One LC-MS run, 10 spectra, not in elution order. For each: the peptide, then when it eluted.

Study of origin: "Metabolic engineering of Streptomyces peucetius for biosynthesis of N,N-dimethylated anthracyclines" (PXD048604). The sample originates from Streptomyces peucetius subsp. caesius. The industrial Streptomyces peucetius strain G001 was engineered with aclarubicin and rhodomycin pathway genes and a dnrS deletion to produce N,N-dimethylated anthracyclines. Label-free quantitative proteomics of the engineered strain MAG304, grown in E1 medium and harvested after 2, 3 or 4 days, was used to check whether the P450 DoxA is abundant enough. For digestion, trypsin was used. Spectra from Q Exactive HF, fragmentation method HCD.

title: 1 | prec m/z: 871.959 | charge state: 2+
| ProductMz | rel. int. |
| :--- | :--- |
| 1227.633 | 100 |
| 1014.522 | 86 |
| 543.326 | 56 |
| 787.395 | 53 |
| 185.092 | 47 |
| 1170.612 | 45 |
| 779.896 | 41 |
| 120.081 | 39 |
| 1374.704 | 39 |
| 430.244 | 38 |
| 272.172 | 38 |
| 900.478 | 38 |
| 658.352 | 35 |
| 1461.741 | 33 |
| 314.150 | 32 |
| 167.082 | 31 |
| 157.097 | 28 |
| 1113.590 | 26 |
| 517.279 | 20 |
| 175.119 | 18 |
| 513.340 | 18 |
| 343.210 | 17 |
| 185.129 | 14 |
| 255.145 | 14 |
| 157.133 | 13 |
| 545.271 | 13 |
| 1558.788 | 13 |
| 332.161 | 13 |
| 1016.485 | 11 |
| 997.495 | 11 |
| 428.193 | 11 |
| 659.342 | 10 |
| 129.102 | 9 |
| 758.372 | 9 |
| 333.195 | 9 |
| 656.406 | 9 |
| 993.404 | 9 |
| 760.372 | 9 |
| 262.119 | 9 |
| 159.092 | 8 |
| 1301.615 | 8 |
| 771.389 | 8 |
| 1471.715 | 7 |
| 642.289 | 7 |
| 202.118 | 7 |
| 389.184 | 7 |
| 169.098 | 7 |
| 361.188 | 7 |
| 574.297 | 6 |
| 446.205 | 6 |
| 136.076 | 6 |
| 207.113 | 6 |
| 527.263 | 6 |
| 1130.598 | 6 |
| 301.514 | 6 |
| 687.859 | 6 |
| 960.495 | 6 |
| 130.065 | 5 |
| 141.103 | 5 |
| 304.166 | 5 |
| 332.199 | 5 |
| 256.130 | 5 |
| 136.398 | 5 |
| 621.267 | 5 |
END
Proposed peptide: LAPSFGGVNLEDISAPR [0.99]
Ion assignments:
1227.633,y12
1014.522,y9
543.326,y5
787.395,y7
185.092,PS internal
1170.612,y11
779.896,y15++
120.081,immonium F
1374.704,y13
430.244,y4
272.172,y2
900.478,y8
658.352,y6
1461.741,y14
314.150,PSF-H2O internal
167.082,PS-H2O internal
157.097,GV internal
1113.590,y10
175.119,y1
343.210,y3
185.129,b2
255.145,y2-NH3
157.133,a2
545.271,PSFGGV internal
1558.788,y15
332.161,PSF internal
997.495,y9-NH3
129.102,GV-CO internal
262.119,FGG internal
771.389,y15-NH3++
389.184,PSFG internal
169.098,AP internal
361.188,FGGV internal
446.205,PSFGG internal
687.859,y13++
141.103,AP-CO internal
256.130,APS internal
Eluted at 56.0 min

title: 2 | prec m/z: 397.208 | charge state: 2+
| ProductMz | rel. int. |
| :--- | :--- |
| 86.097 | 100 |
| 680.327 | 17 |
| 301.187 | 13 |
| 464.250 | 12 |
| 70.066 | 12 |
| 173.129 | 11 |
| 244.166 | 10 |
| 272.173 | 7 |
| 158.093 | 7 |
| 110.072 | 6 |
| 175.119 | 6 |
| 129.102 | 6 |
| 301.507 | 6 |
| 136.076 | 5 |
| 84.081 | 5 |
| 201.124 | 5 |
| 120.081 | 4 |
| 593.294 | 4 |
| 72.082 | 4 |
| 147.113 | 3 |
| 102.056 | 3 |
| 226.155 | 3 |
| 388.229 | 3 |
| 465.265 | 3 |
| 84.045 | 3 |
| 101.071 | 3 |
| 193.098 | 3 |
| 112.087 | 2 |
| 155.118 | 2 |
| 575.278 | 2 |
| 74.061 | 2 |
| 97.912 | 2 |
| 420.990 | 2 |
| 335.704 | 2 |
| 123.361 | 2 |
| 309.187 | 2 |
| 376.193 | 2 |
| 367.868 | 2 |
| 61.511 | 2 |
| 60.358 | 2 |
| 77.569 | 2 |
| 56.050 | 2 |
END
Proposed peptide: LSEYGPK [0.99]
Ion assignments:
86.097,immonium L/I
680.327,y6
301.187,y3
464.250,y4
70.066,immonium P
173.129,a2
244.166,y2
129.102,y1-H2O
136.076,immonium Y
84.081,immonium K-NH3
201.124,b2
593.294,y5
147.113,y1
102.056,immonium E
226.155,y2-H2O
84.045,immonium E-H2O
575.278,y5-H2O
Eluted at 21.0 min

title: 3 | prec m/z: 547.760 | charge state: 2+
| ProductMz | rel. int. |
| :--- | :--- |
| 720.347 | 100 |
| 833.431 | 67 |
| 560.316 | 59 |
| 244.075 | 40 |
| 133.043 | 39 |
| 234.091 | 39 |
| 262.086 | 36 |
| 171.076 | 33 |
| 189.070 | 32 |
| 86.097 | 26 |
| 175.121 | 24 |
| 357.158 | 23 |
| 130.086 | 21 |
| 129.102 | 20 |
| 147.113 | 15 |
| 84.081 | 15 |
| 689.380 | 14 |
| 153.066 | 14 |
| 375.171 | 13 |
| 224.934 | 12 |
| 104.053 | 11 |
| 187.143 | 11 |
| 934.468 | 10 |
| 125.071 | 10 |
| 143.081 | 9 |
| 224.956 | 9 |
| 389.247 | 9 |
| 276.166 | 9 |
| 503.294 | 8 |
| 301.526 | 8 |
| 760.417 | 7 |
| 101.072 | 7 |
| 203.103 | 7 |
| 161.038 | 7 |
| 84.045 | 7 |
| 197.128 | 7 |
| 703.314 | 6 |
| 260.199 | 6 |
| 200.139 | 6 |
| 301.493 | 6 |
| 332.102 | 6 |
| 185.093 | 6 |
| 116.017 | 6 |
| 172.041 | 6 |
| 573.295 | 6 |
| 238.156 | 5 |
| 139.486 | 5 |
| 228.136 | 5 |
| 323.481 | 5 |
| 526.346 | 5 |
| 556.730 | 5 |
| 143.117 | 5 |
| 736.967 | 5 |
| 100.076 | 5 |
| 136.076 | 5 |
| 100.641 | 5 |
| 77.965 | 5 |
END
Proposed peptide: C[Carbamidomethyl]TLC[Carbamidomethyl]GNLTR [0.99]
Ion assignments:
720.347,y6
833.431,y7
560.316,y5
244.075,b2-H2O
133.043,a1
234.091,a2
262.086,b2
86.097,immonium L/I
175.121,y1
357.158,b3-H2O
375.171,b3
934.468,y8
389.247,y3
276.166,y2
503.294,y4
703.314,y6-NH3
200.139,NL-CO internal
332.102,C[Carbamidomethyl]GN internal
228.136,NL internal
Eluted at 27.2 min

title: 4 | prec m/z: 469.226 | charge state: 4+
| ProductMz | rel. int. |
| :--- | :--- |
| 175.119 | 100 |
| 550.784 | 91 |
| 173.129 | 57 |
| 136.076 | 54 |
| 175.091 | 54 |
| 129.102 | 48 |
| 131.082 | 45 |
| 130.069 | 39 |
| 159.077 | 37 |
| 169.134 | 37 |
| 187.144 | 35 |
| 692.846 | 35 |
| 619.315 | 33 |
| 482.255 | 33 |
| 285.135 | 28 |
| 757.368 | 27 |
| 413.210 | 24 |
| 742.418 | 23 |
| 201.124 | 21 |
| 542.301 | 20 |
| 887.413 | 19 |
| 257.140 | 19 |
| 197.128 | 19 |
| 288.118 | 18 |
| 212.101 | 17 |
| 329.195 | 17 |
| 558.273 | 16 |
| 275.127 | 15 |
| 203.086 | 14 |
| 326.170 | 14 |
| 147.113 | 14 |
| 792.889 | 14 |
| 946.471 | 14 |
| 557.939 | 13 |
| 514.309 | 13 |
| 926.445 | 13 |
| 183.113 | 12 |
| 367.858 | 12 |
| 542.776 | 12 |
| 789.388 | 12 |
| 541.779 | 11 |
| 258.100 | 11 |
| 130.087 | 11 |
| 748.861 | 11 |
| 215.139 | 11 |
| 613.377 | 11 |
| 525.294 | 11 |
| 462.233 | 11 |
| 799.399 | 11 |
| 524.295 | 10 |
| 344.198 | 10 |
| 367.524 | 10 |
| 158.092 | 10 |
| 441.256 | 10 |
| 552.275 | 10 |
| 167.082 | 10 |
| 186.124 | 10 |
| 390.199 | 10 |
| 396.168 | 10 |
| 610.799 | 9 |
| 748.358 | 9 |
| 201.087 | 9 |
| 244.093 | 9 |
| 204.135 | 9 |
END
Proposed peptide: MASAEFHHFEQLRDR [0.85]; else MASAEFHHFEQIRDR [0.15]
Ion assignments under the best match:
175.119,y1
550.784,y8++
175.091,a2
131.082,AS-CO internal
159.077,AS internal
692.846,y10++
619.315,y9++
482.255,y7++
285.135,FH internal
757.368,y11++
413.210,y9+++
542.301,y4-NH3
257.140,FH-CO internal
288.118,SAE internal
558.273,y13+++ isotope
275.127,HH internal
203.086,b2
792.889,y12++
946.471,y7-NH3
557.939,y13+++
367.858,y8+++ isotope
541.779,y8-H2O++
748.861,y11-NH3++
462.233,y10+++
799.399,y6-NH3
344.198,y5++
367.524,y8+++
158.092,y1-NH3
610.799,y9-NH3++
748.358,y11-H2O++
201.087,AE internal
Eluted at 31.5 min

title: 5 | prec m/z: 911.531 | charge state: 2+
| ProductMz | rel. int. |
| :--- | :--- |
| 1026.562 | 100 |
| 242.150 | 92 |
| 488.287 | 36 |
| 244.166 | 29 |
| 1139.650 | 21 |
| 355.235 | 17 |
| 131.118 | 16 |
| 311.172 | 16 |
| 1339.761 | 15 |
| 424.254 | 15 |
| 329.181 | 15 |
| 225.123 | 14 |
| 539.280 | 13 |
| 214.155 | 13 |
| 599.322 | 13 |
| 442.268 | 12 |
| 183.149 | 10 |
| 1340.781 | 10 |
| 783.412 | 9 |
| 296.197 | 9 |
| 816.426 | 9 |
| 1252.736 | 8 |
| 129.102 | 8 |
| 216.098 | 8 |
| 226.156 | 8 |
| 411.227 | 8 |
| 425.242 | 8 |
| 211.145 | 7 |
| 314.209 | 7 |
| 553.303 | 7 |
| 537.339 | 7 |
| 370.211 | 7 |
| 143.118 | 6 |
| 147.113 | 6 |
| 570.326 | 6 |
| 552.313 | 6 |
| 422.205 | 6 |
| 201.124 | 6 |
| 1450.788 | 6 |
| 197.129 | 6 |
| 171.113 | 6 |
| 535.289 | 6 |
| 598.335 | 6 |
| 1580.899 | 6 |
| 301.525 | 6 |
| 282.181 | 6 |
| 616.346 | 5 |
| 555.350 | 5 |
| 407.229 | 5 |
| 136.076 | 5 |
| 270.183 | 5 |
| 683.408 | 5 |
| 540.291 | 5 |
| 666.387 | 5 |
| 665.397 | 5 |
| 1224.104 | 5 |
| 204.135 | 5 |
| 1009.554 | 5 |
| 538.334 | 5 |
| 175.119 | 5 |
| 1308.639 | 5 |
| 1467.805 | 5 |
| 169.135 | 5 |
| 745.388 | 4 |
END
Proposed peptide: LQIQSLIPLAEQPFPK [0.99]
Ion assignments:
1026.562,y9
242.150,b2
488.287,y4
244.166,y2
1139.650,y10
355.235,b3
311.172,IQS-H2O internal
1339.761,y12
329.181,IQS internal
225.123,b2-NH3
539.280,PLAEQ internal
214.155,a2
599.322,y5-NH3
442.268,IQSL internal
183.149,IP-CO internal
296.197,SLI-H2O internal
816.426,y7
1252.736,y11
129.102,y1-H2O
216.098,QS internal
226.156,y2-H2O
411.227,PLAE internal
211.145,IP internal
314.209,SLI internal
553.303,b5-NH3
370.211,QIQ internal
147.113,y1
570.326,b5
552.313,b5-H2O
201.124,SL internal
1450.788,y13-NH3
1580.899,y14
282.181,PLA internal
616.346,y5
683.408,b6
666.387,b6-NH3
665.397,b6-H2O
745.388,y6
Eluted at 65.3 min

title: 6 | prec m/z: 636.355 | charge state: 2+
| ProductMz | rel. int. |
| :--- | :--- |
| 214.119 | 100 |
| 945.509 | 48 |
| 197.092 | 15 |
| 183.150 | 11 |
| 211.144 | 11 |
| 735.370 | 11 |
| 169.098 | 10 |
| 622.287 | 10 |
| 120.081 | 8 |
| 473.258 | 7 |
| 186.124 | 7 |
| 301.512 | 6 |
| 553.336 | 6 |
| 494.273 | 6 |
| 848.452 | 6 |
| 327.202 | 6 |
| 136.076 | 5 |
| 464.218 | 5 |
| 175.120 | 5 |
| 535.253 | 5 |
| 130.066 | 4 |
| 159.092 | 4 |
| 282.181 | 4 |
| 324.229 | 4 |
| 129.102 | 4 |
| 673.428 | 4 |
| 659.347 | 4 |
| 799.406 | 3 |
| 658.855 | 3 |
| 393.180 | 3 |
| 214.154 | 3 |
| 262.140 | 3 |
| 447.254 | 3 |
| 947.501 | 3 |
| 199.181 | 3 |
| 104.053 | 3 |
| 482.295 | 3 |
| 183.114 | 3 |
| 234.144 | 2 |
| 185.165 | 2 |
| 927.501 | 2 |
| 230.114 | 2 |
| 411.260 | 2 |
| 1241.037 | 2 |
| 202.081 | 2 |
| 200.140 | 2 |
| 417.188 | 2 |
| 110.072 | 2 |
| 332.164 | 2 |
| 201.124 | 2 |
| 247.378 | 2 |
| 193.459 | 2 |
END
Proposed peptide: VNIPLLSAAMDK [0.99]
Ion assignments:
214.119,b2
945.509,y9
197.092,b2-NH3
183.150,IP-CO internal
211.144,IP internal
735.370,y7
622.287,y6
473.258,y9++
186.124,a2
553.336,PLLSAA internal
848.452,y8
327.202,b3
464.218,y4
535.253,y5
324.229,IPL internal
129.102,y1-H2O
393.180,y3
262.140,y2
104.053,immonium M
482.295,PLLSA internal
183.114,LS-H2O internal
927.501,y9-H2O
230.114,SAA internal
411.260,PLLS internal
201.124,LS internal
Eluted at 59.8 min

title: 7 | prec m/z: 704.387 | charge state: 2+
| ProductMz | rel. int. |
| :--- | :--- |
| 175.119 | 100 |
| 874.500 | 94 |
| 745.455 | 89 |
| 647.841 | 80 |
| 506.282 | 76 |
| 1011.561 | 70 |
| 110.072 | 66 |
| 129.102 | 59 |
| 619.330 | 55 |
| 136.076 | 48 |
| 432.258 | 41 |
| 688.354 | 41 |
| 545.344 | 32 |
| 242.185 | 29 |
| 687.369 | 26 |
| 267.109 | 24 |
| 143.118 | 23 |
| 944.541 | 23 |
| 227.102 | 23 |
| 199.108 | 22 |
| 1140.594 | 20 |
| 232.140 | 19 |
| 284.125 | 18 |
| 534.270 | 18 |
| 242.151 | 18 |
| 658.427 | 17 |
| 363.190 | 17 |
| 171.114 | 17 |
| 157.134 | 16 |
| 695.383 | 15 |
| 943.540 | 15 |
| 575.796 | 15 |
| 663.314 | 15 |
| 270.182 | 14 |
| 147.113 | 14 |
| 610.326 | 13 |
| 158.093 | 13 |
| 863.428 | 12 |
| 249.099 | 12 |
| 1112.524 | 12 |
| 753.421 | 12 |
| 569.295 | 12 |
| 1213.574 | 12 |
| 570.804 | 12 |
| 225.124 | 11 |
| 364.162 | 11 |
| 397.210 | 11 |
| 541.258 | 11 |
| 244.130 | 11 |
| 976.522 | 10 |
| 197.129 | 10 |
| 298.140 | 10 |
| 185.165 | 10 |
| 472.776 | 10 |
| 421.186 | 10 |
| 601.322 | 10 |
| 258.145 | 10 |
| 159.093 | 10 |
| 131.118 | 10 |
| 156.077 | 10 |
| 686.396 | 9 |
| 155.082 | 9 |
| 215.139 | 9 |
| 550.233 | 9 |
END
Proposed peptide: LGPEHESLIGTVR [0.99]
Ion assignments:
175.119,y1
874.500,y8
745.455,y7
647.841,y12++
506.282,y9++
1011.561,y9
110.072,immonium H
619.330,y11++
432.258,y4
545.344,y5
267.109,EH internal
143.118,a2
227.102,PE internal
199.108,PE-CO internal
1140.594,y10
284.125,GPE internal
534.270,b5
658.427,y6
171.114,b2
695.383,p-H2O++
663.314,b6
610.326,y11-H2O++
158.093,y1-NH3
863.428,b8
249.099,EH-H2O internal
570.804,y10++
364.162,PEH internal
397.210,b4
976.522,b9
421.186,GPEH internal
258.145,GTV internal
155.082,GP internal
Eluted at 35.6 min

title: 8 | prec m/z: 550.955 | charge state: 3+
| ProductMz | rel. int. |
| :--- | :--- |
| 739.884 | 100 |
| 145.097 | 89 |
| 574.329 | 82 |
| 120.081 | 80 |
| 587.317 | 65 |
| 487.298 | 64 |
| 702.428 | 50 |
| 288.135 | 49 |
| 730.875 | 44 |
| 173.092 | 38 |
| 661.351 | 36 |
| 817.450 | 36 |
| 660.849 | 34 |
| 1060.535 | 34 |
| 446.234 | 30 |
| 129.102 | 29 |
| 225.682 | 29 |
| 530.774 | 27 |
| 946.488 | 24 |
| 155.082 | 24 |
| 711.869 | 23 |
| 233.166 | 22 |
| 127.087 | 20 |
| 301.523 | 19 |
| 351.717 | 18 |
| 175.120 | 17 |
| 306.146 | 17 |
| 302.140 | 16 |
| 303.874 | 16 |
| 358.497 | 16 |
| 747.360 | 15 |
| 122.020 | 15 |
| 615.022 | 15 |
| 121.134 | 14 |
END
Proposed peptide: ATGTFLNEDKSPSRK [0.99]
Ion assignments:
739.884,y13++
145.097,a2
574.329,y5
120.081,immonium F
587.317,y10++
487.298,y4
702.428,y6
288.135,GTF-H2O internal
730.875,y13-H2O++
173.092,b2
661.351,y11++ isotope
817.450,y7
660.849,y11++
1060.535,y9
129.102,y1-H2O
530.774,y9++
946.488,y8
155.082,b2-H2O
351.717,y6++
306.146,GTF internal
Eluted at 23.1 min

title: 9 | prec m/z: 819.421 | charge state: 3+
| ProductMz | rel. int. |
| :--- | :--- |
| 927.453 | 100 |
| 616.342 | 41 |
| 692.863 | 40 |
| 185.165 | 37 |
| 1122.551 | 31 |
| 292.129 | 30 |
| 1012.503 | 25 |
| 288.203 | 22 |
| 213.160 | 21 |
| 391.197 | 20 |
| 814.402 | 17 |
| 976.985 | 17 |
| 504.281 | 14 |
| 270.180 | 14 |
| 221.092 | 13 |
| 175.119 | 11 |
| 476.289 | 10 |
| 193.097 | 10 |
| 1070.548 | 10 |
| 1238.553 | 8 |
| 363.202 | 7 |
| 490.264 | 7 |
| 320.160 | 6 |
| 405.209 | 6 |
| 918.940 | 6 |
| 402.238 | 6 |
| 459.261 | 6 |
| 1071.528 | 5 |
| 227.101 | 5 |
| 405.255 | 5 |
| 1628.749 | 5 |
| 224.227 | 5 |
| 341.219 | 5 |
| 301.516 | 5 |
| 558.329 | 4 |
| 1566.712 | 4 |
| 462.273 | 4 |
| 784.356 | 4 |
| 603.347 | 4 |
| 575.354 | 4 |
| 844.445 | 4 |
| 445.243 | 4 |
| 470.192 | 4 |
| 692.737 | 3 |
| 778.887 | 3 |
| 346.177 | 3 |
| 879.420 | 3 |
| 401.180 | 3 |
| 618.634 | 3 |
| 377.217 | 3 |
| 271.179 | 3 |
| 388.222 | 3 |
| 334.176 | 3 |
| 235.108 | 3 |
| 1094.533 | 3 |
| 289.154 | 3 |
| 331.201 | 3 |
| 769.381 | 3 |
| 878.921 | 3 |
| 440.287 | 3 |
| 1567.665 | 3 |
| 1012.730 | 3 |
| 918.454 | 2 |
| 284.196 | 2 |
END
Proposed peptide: LVGYAVPEAGDGTRPELDAQELR [0.99]
Ion assignments:
927.453,y17++
616.342,y5
692.863,y12++
185.165,a2
1122.551,y21++
292.129,GYA internal
1012.503,y19++
288.203,y2
213.160,b2
391.197,VGYA internal
814.402,y15++
976.985,y18++
504.281,b5
270.180,b3
221.092,GY internal
175.119,y1
476.289,a5
193.097,GY-CO internal
1070.548,y9
320.160,VGY internal
918.940,y17-NH3++
227.101,PE internal
603.347,b6
575.354,a6
844.445,y7
778.887,y14++
879.420,y16++ isotope
271.179,y2-NH3
334.176,YAV internal
235.108,YA internal
878.921,y16++
918.454,y17-H2O++
Eluted at 45.0 min

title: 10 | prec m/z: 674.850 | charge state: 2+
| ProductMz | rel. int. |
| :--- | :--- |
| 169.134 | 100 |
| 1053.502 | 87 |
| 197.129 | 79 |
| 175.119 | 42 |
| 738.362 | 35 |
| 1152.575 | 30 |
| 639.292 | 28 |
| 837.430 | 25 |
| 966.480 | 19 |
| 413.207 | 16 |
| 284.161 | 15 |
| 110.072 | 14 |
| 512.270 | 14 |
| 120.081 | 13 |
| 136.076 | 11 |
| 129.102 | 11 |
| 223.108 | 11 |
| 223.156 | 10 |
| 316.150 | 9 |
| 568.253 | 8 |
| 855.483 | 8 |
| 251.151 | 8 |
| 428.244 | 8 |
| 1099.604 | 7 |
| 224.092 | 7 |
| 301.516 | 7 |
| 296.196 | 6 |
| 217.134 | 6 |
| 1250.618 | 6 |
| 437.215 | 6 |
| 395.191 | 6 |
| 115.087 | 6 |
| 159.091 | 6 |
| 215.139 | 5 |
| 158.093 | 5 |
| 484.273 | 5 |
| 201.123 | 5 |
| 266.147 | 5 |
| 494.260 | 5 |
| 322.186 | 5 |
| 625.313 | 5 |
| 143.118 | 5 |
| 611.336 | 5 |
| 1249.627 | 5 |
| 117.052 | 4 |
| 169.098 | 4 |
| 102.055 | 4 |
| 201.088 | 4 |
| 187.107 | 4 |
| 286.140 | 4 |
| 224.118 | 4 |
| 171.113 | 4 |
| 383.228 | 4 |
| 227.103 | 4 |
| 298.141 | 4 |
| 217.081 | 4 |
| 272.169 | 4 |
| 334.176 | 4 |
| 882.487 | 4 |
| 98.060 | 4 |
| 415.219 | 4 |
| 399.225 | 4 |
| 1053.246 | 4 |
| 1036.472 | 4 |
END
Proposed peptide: VPVSEVVAMFDR [0.99]
Ion assignments:
169.134,a2
1053.502,y9
197.129,b2
175.119,y1
738.362,y6
1152.575,y10
639.292,y5
837.430,y7
966.480,y8
413.207,PVSE internal
284.161,PVS internal
512.270,b5
120.081,immonium F
316.150,VSE internal
568.253,y4
296.196,b3
437.215,y3
158.093,y1-NH3
484.273,a5
494.260,b5-H2O
625.313,y11++
143.118,VA-CO internal
611.336,b6
1249.627,y11
169.098,VS-H2O internal
102.055,immonium E
187.107,VS internal
171.113,VA internal
383.228,b4
298.141,VSE-H2O internal
217.081,SE internal
415.219,VSEV internal
399.225,EVVA internal
1036.472,y9-NH3
Eluted at 61.0 min